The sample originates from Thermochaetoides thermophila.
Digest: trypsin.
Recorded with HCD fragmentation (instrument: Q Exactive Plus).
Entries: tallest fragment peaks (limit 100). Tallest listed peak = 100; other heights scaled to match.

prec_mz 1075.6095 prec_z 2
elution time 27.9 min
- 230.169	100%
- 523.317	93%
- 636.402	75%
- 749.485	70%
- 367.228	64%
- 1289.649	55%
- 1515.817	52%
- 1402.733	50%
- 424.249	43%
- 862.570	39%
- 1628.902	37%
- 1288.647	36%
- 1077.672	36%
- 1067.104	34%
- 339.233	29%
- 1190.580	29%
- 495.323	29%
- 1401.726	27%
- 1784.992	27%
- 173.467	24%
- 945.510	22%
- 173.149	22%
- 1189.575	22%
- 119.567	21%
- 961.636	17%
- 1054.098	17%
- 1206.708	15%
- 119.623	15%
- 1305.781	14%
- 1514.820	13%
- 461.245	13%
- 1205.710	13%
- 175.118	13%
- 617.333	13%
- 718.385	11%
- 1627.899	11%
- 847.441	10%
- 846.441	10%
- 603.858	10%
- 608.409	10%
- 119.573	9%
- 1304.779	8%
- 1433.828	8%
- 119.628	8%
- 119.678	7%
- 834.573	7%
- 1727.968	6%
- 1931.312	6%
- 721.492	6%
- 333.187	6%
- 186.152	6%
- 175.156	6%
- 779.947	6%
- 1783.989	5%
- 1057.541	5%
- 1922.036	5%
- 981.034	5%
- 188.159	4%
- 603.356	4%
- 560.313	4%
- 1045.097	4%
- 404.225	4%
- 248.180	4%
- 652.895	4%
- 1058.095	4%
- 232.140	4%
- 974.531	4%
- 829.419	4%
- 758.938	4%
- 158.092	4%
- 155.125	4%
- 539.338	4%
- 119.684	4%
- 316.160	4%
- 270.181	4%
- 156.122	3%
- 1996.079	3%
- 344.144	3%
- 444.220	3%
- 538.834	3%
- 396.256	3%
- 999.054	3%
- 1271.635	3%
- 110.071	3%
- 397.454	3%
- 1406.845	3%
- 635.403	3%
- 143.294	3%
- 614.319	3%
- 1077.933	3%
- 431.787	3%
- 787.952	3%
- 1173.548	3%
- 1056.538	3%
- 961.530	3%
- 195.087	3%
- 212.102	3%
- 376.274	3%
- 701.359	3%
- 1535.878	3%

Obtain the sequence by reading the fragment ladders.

Precursor at m/z 1075.6095 and 2+, hence neutral mass 2149.204 Da.

Reading the y ions from the C-terminus, with water plus a proton (19.018) as the start:
y1 175.118: +156.100 = R
y2 232.140: +57.022 = G
y3 333.187: +101.047 = T
y4 404.225: +71.038 = A
y5 461.245: +57.020 = G
y6 560.313: +99.068 = V
y7 617.333: +57.020 = G
y8 718.385: +101.052 = T
y9 846.441: +128.056 = Q
y10 945.510: +99.069 = V
y12 1189.575: +244.065 = possibly D + E (order not shown)
y13 1288.647: +99.072 = V
y14 1401.726: +113.079 = L/I
y15 1514.820: +113.094 = L/I
y16 1627.899: +113.079 = L/I
y? 1783.989: +156.090 = possibly R, or G + V (order not shown)
Last y -> MH+ (whole peptide): 366.22 = H with the terminal +229.16

b ions in order from the N-terminus, measured from a proton (1.007):
b1 367.228: +366.221 = H with the terminal +229.16
b2 424.249: +57.021 = G
b3 523.317: +99.068 = V
b4 636.402: +113.085 = L/I
b5 749.485: +113.083 = L/I
b6 862.570: +113.085 = L/I
b7 961.636: +99.066 = V
b9 1205.710: +244.074 = possibly D + E, or M(+15.99) + P (order not shown)
b10 1304.779: +99.069 = V

Partial sequence: [TMT6plex]-HGVLLLV[244.074 Da]VQTGVGATGR. Leu and Ile weigh the same, so both are written L.

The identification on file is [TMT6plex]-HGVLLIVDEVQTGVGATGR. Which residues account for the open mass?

- DE: calculated 244.070, observed 244.074
Peptide mass: 2149.206 Da (calculated).

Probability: 99%
Labelled peaks:
110.071	H immonium
158.092	y1-NH3
175.118	y1
230.169	tag ion
232.140	y2
270.181	int(GVL)
316.160	y3-NH3
333.187	y3
339.233	a1
344.144	int(VDE)
367.228	b1
396.256	a2
404.225	y4
424.249	b2
444.220	y5-NH3
461.245	y5
495.323	a3
523.317	b3
560.313	y6
603.356	b9++
608.409	a4
617.333	y7
636.402	b4
652.895	b10++
718.385	y8
721.492	a5
749.485	b5
758.938	b12-NH3++
829.419	y9-NH3
834.573	a6
846.441	y9
847.441	y9 M+1
862.570	b6
945.510	y10
961.636	b7
1056.538	y11-H2O
1067.104	prec-NH3++
1189.575	y12
1190.580	y12 M+1
1205.710	b9
1206.708	b9 M+1
1288.647	y13
1289.649	y13 M+1
1304.779	b10
1401.726	y14
1514.820	y15
1627.899	y16
1783.989	y18